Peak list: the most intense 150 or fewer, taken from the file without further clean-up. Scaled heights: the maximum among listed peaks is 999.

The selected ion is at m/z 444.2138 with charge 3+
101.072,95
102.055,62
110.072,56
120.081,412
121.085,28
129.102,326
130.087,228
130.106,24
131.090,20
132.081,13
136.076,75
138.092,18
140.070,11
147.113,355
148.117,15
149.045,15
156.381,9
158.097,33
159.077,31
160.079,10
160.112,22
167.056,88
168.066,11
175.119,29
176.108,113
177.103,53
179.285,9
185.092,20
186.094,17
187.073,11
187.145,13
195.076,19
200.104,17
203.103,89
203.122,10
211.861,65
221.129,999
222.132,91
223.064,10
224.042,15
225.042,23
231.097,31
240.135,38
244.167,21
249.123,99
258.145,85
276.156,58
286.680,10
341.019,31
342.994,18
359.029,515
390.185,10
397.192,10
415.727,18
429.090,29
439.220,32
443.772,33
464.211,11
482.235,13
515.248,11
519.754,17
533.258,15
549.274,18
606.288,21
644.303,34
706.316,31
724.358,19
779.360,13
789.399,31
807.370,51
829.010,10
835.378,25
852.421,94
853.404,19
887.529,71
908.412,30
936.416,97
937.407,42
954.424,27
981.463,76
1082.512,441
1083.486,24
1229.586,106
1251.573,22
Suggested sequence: TFTEQREYEK, 0.99
Modified residues: none
Monoisotopic mass: 1329.6201 Da
Matched intensity: 65%
Backbone bonds with an ion: 8 of 9
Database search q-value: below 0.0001
Protein match: Putative carbonic anhydrase YtiB (ytiB, O34872)
Location: 13-22
Observed mass: 1329.620 Da
Peak assignments: y1 at 147.113 | y2 at 276.156 | y3 at 439.220 | y5 at 724.358 | y6 at 852.421 | y7 at 981.463 | y8 at 1082.512 | y9 at 1229.586 | b2 at 249.123 | y1-H2O at 129.102 | y1-NH3 at 130.087 | y2-H2O at 258.145 | y7-H2O^2 at 482.235 | y9-H2O^2 at 606.288 | a2 at 221.129 | internal TE-CO at 203.103 | internal TE at 231.097 | Imm-Q at 101.072 | Imm-E at 102.055 | Imm-F at 120.081 | Imm-Y at 136.076 | Imm-F iso1 at 121.085 | y1-H2O iso1 at 130.106 | y1-NH3 iso1 at 131.090 | y1 iso1 at 148.117 | a2 iso1 at 222.132

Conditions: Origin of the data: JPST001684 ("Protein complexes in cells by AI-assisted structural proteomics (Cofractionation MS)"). Sample from Bacillus subtilis subsp. subtilis str. 168. Recorded for this sample: strain: 168. enzyme=trypsin. MS used: Q Exactive.